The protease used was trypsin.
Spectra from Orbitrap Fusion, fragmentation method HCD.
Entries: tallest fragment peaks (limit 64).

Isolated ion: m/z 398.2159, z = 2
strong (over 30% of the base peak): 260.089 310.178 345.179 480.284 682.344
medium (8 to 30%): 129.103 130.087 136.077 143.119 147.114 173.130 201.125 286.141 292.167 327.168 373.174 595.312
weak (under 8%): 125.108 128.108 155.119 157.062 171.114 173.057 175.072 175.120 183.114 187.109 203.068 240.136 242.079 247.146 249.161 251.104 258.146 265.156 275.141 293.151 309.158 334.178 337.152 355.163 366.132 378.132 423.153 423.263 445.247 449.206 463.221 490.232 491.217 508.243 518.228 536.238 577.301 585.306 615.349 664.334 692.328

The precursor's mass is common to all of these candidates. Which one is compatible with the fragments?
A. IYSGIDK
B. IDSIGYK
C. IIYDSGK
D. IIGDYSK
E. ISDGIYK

E, sequence ISDGIYK. Matched b and y fragment ions: 2 for A, 4 for B, 2 for C, 2 for D and 8 for E.

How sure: near certain
Annotation: 310.178 y2, 682.344 y6, 260.089 SDG internal, 480.284 y4, 345.179 a4, 147.114 y1, 129.103 y1-H2O, 373.174 b4, 136.077 immonium Y, 173.130 a2, 595.312 y5, 292.167 y2-H2O, 286.141 DGI internal, 130.087 y1-NH3, 143.119 GI-CO internal, 201.125 b2, 203.068 SD internal, 664.334 y6-H2O, 355.163 b4-H2O, 423.263 y3, 293.151 y2-NH3, 171.114 GI internal, 334.178 GIY internal, 577.301 y5-H2O, 183.114 b2-H2O, 449.206 DGIY internal, 242.079 SDG-H2O internal, 175.072 SD-CO internal, 173.057 DG internal